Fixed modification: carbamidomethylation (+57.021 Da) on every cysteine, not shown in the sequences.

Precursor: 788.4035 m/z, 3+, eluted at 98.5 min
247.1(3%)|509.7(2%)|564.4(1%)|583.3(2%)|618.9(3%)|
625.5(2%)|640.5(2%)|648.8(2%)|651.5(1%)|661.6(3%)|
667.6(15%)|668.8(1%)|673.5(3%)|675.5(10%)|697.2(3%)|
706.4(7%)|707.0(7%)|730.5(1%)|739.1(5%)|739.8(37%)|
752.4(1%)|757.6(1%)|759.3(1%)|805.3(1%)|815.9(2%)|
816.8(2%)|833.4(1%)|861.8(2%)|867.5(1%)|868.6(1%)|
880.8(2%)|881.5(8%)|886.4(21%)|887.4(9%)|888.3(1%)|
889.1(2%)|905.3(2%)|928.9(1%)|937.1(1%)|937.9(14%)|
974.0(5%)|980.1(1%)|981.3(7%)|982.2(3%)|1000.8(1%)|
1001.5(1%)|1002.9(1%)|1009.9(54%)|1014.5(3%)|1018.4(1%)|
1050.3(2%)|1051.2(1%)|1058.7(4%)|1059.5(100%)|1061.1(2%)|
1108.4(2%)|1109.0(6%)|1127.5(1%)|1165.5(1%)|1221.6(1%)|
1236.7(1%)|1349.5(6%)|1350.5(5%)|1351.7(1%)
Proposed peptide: MQKPFEDAAFALKPGEISGVVE, probability 0.99
Modifications: none | Elemental formula: C107H167N25O33S | Share of listed intensity explained: 76% | Bond coverage: 9 of 21 | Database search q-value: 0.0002 | Source protein: Peptidyl-prolyl cis-trans isomerase pin1 (pin1, O74448) | Residues: 142-163 | Protein's organism: Schizosaccharomyces pombe
Assigned peaks:
247.1  y2
618.9  b11^2
667.6  b19-H2O^3 or b19-NH3^3
675.5  b12^2
706.4  b20^3
739.8  b13^2
880.8  b16^2
886.4  y9
887.4  y9 isotope
937.9  b17^2
981.3  b18^2
1009.9  b19^2
1014.5  y10
1059.5  b20^2
1109.0  b21^2
1349.5  b12
1350.5  b12 isotope

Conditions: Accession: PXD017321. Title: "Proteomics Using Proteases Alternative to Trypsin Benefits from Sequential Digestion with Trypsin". The sample material stems from Schizosaccharomyces pombe OY26. Instrument and fragmentation method: LTQ Orbitrap Elite, CID. Expect fragment mass errors of up to 0.5 m/z.